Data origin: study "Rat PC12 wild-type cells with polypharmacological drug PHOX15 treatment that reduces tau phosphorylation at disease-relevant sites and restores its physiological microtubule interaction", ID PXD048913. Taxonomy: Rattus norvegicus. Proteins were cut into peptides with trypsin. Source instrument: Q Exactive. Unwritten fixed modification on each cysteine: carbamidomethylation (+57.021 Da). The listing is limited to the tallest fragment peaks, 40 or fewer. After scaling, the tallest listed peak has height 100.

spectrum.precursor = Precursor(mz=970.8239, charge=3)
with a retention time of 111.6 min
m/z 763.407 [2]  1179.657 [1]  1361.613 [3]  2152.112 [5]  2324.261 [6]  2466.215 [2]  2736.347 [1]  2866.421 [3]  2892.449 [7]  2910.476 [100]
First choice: VTNLSEDTRETDLQELFRPFGSISR (0.60)
Neutral mass: 2909.450 Da
Interpreted peaks: y7 (763.407) | y10 (1179.657) | y18 (2152.112) | b12 (1361.613) | b24 (2736.347)